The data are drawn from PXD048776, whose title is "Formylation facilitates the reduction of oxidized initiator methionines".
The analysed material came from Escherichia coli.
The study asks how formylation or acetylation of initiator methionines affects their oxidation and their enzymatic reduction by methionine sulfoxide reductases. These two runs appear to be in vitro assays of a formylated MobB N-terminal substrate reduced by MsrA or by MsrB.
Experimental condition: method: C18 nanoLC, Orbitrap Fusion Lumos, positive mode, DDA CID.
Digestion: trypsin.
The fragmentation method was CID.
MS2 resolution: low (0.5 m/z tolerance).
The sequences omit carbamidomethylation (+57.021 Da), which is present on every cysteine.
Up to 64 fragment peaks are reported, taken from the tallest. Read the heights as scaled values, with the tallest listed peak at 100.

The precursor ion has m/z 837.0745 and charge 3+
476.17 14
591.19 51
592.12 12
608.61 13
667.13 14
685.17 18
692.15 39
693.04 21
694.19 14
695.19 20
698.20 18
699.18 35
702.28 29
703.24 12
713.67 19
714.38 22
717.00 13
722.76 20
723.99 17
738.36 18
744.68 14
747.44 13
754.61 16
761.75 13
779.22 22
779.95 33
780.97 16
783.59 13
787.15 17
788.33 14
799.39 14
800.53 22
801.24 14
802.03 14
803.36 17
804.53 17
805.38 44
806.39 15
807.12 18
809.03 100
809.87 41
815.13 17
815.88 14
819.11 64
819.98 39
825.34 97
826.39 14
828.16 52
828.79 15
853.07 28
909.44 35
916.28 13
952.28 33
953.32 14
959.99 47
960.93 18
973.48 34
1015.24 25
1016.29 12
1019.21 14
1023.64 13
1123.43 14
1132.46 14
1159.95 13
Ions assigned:
476.17,y4
591.19,y5 +D
692.15,y6 +T
805.38,y7 +L
952.28,y8 +F
702.28,b6
916.28,b8 +DV
1015.24,b9 +V
722.76,b14++
779.22,b15++ +L
853.07,b16++ +F
909.44,b17++ +L
959.99,b18++ +T
1132.46,b21++ +DET
592.12,y5 iso1
693.04,y6 iso1
703.24,b6 iso1
806.39,y7 iso1
953.32,y8 iso1
1016.29,b9 iso1
Best candidate: W[+15.9949]DEVGVDVVAEATGLFLTDETAR, 35%
Observed mass: 2508.202 Da